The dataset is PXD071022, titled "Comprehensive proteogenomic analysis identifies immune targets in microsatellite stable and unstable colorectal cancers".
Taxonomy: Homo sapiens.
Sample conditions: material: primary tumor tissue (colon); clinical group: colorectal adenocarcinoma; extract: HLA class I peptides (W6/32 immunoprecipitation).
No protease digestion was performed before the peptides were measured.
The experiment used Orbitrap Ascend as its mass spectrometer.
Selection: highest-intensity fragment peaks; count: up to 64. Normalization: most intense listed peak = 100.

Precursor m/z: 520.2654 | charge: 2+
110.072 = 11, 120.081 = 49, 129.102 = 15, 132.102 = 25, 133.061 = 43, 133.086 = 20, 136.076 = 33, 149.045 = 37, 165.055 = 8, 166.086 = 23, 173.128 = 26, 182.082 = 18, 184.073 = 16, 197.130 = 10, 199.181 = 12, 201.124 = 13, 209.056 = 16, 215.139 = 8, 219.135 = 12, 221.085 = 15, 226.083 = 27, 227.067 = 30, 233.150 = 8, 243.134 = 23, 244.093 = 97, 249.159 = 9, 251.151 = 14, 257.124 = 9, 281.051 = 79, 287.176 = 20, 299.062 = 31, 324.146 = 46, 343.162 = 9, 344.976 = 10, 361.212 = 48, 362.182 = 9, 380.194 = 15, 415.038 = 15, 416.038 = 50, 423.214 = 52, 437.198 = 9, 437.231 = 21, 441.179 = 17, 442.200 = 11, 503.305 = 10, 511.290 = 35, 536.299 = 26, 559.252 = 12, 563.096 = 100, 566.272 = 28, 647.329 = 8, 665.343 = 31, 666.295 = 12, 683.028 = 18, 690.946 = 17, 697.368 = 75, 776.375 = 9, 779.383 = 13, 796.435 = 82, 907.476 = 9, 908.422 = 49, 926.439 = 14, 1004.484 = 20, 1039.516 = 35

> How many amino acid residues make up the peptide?
Peptide length = 8 residues.

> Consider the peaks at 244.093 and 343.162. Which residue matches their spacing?
A residue mass of 99.068, that of valine (V), matches the observed gap of 99.069.

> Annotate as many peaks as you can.
  110.072 imm H
  132.102 y1
  226.083 b2-H2O
  227.067 b2-NH3
  243.134 y2-H2O
  244.093 b2
  343.162 b3
  362.182 int. HLE-H2O
  380.194 int. HLE
  423.214 int. VWH
  437.231 int. WHL
  511.290 y4
  536.299 int. VWHL
  566.272 int. WHLE
  666.295 b5
  697.368 y5
  779.383 b6
  796.435 y6
  907.476 y7-NH3
  908.422 b7
  1039.516 p

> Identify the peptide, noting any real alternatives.
DQVWHLEL, 99%

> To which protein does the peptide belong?
Fanconi anemia core complex-associated protein 100 (FAAP100, Q0VG06), residues 62 to 69.

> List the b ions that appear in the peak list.
b2, b3, b5, b6 and b7.

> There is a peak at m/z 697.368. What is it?
Ion y5 is the peak at m/z 697.368: the last 5 residues (WHLEL), charge 1+.

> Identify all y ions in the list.
y1, y4, y5 and y6.